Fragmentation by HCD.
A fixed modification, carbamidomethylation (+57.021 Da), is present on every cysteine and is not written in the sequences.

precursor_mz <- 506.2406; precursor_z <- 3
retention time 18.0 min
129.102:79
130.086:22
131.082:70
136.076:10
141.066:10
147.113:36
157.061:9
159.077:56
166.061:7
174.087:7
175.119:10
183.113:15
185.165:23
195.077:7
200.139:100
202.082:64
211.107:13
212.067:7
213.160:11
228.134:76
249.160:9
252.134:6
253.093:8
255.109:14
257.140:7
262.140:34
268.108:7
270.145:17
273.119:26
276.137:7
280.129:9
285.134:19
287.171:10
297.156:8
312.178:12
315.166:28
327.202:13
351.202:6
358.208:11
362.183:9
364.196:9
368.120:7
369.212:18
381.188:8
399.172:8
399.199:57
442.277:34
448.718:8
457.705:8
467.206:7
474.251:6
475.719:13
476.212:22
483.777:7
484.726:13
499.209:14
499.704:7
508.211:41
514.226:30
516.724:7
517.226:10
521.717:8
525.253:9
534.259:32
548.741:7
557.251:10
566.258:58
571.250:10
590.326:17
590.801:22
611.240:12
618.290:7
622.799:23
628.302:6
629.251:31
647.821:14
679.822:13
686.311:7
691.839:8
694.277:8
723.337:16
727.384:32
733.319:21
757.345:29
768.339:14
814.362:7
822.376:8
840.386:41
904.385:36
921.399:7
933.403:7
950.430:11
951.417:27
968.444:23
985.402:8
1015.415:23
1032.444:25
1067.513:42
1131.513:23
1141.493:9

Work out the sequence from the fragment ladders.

The neutral mass calculated from the precursor m/z 506.2406 and charge 3+ is 1515.700 Da.

y series (read from the C-terminus; start 19.018, water plus a proton):
y1 147.113: +128.095 = K
y2 262.140: +115.027 = D
y3 399.199: +137.059 = H
y4 514.226: +115.027 = D
y5 629.251: +115.025 = D
y6 757.345: +128.094 = K
y7 904.385: +147.040 = M(+15.99)
y8 1032.444: +128.059 = Q
y9 1131.513: +99.069 = V
Beyond the last y ion, up to the whole peptide (MH+): 385.19 = a gap of unknown composition

From the N-terminus, the b series, with one proton (1.007) as its origin:
b2 159.077: +158.070 = a gap, perhaps A + S, or G + T
b3 273.119: +114.042 = N

Between the cleavages of b 273.119 and y 1131.513, by the precursor mass: 113.08 = L/I

These singly charged ions give only part of the sequence: (158.070 Da)NLVQM(ox)KDDHDK. L is written for L/I.

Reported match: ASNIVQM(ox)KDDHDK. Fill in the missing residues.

158.070: AS, 158.069 by calculation
Whole peptide: calculated 1515.699 Da, measured 1515.700.

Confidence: confident
Ions assigned: y1-H2O (129.102), y1-NH3 (130.086), a2 (131.082), b2-H2O (141.066), y1 (147.113), b2 (159.077), b3-H2O (255.109), y2 (262.140), b3 (273.119), internal SNI-H2O (297.156), internal SNI (315.166), internal NIV (327.202), internal DDH (368.120), y3-H2O (381.188), y3 (399.199), y8-CH4SO++ (484.726), y8-NH3++ (508.211), y4 (514.226), y8++ (516.724), y9-CH4SO++ (534.259), y9-H2O++ (557.251), y9++ (566.258), y10-CH4SO++ (590.801), y5-H2O (611.240), y10++ (622.799), y5 (629.251), y11-CH4SO++ (647.821), y11++ (679.822), y12++ (723.337), y6 (757.345), y7-CH4SO (840.386), y7 (904.385), y8-CH4SO (968.444), y8-NH3 (1015.415), y8 (1032.444), y9-CH4SO (1067.513), y9 (1131.513)